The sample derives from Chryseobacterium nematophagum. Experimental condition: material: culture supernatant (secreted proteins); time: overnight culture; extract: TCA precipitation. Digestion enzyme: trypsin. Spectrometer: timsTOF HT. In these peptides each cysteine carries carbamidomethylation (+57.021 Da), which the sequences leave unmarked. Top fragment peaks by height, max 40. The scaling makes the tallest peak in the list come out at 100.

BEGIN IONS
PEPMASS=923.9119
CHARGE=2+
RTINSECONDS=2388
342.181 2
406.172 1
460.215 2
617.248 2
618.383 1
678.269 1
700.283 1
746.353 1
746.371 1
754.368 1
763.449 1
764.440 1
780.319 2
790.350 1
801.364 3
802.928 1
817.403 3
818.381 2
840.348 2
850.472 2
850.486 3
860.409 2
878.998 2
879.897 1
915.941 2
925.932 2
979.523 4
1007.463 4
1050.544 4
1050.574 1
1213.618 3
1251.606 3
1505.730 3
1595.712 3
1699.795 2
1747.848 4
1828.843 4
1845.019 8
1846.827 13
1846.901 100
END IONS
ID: YSSEEMLFNFSHNNK [probable]
Chemical formula: C81H115N21O27S; Explained intensity: 6%; Backbone bonds with an ion: 4 of 14; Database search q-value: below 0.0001; Residues the ladder does not order: Y1-E5, M6-L7, F10-K15
Peaks accounted for: {"y8": 1007.46, "y10": 1251.61, "y7": 860.41, "b7": 840.35, "y13-NH3^2": 790.35, "y6": 746.35}
Apparently also in the isolation window: VNGAYEYAESFRDVVK [z=2] - b4 342.18, y6 763.45, y7 850.49, y8 979.52, y10 1213.62, y12 1505.73